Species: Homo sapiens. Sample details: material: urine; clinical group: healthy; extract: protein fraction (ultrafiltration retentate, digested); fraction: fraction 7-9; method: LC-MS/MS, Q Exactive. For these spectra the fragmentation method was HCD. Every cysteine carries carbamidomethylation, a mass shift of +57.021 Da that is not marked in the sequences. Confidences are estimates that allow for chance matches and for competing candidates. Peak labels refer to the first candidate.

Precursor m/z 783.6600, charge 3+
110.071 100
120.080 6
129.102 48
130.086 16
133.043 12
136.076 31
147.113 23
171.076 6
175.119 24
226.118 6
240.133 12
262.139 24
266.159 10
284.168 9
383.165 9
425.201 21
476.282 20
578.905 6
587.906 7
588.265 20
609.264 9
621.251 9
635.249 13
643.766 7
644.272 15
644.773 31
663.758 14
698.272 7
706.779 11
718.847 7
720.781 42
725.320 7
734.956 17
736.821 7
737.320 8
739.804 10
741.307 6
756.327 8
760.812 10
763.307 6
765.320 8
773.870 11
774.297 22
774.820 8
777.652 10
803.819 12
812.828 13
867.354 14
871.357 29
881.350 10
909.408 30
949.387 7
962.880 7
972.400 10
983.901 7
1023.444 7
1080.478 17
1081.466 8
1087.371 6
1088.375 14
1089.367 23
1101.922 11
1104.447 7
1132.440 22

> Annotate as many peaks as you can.
147.113: y1 +K | 262.139: y2 +D | 425.201: y3 +Y | 588.265: y4 +Y | 725.320: y5 +H | 909.408: y7 +PS | 1023.444: y8 +N | 1080.478: y9 +G | 609.264: y10++ +H | 739.804: y12++ +TC | 983.901: y16++ | 383.165: b3 +[Gln->pyro-Glu]-QDR | 756.327: b6 +PFE | 871.357: b7 +D | 972.400: b8 +T | 1132.440: b9 +C | 635.249: b10++ +H | 663.758: b11++ +G | 720.781: b12++ +N | 812.828: b14++ +PS | 881.350: b15++ +H | 962.880: b16++ +Y | 1101.922: b18++ +YD | 129.102: y1-H2O | 130.086: y1-NH3 | 803.819: b14-H2O++ | 777.652: prec-H2O+++ | 110.071: immonium H | 120.080: immonium F | 133.043: immonium C(cam) | 136.076: immonium Y

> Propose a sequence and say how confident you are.
[Gln->pyro-Glu]-QDRPFEDTCHGNPSHYYDK [0.99]